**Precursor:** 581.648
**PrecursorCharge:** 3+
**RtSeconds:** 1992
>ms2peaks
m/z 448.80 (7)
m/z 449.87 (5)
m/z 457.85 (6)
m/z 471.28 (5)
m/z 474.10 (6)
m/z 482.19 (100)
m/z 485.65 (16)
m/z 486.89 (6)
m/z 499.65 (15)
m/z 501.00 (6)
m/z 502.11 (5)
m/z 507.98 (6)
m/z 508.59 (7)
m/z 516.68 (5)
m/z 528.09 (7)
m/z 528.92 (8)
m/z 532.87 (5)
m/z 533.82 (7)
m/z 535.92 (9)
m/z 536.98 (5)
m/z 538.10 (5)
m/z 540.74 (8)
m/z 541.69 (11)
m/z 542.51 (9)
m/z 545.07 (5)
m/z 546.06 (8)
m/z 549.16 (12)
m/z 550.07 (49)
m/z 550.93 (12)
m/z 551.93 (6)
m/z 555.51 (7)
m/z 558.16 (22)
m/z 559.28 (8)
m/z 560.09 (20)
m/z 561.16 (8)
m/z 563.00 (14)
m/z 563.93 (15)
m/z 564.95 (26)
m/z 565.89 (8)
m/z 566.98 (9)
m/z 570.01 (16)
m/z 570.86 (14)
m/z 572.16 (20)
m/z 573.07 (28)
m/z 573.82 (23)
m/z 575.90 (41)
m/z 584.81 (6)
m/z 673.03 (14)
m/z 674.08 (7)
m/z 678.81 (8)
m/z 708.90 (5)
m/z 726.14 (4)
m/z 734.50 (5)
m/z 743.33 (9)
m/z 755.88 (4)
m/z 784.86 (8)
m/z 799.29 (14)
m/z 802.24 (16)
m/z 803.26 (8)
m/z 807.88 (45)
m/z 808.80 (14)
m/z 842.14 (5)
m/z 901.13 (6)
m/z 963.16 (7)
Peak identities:
y(5): 558.16
y(6): 673.03
y(7): 802.24
y(13)(2+): 743.33
y(14)(2+): 807.88
b(8)(2+): 471.28
b(9)(2+): 535.92
b(14)(2+): 784.86
prec-H2O(3+): 575.90
y(5)+i: 559.28
y(6)+i: 674.08
y(7)+i: 803.26
Peptide matches: {"KEEVKVEVEDGNVLR": "99%"}
Formula: C74H127N21O27 | Calculated mass: 1741.9210 Da | Backbone bonds with an ion: 6 of 14 | Precursor neutral mass: 1741.922 Da | Stretches of unproven order: E3-V8, G11-L14

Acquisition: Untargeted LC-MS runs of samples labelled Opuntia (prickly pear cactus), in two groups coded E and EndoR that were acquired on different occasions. Peptides were generated by digestion with trypsin. The spectra were recorded with CID fragmentation. Fragment tolerance: 0.5 m/z.